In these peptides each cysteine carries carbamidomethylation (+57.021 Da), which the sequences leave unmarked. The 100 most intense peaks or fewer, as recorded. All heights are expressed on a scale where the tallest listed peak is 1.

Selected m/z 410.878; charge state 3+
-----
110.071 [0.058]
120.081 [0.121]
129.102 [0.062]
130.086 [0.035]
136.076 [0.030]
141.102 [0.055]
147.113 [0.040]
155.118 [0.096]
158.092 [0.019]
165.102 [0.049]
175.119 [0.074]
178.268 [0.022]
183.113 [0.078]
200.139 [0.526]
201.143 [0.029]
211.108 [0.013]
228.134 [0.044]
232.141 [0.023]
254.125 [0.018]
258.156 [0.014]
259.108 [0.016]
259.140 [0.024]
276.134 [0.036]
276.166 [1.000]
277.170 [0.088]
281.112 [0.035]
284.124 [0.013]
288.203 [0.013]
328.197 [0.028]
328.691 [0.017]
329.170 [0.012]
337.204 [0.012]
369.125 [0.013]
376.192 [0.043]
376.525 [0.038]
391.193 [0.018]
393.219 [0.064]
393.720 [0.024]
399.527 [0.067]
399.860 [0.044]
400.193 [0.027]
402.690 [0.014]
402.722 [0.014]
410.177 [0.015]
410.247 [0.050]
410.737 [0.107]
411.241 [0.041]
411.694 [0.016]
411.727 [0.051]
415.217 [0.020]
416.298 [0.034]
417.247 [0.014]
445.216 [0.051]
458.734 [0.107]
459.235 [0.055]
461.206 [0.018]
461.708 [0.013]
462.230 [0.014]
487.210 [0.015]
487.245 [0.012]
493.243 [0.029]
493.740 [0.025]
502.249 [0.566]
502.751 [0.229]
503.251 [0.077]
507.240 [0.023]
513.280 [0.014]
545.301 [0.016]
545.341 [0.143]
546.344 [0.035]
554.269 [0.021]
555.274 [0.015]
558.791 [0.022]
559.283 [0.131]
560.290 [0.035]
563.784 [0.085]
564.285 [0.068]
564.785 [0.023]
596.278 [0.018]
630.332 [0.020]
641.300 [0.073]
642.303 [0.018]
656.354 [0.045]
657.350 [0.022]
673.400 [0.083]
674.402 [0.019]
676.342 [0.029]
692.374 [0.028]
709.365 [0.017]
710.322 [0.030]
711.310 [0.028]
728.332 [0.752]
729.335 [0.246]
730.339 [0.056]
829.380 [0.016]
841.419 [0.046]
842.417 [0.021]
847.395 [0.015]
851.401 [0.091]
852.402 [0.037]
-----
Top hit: NISSNRPADTR
Confidence in the match: 99%
PTMs: none; Formula: C48H83N19O19; Cleavages seen: 9 of 10; Protein: Cap-associated protein CAF20 (CAF20, P12962); Protein positions: 125-135; Order not shown by the fragments: N5-R6
Explained peaks: y1 175.119 | y2 276.166 | y3 391.193 | y4 462.230 | y5 559.283 | y7^2 415.217 | y8^2 458.734 | y9^2 502.249 | y10^2 558.791 | b2 228.134 | y1-17 158.092 | y2-18 258.156 | y2-17 259.140 | y9-18^2 493.243 | b2-17 211.108 | b7-18^2 376.192 | a2 200.139 | internal-PAD 284.124 | internal-SSNR 445.216 | a2 M+1 201.143 | y2 M+1 277.170 | y8^2 M+1 459.235 | y9-18^2 M+1 493.740 | y9^2 M+1 502.751 | y9^2 M+2 503.251 | y5 M+1 560.290

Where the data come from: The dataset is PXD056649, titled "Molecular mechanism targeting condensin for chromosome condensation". Source organism: Saccharomyces cerevisiae. Experimental condition: material: recombinant full-length Sgo1 with condensin holo-complex; treatment: BS3 crosslinking; extract: gel band, GluC then trypsin digest. Cleavage enzyme: trypsin. The measurements were made on Orbitrap Fusion Lumos.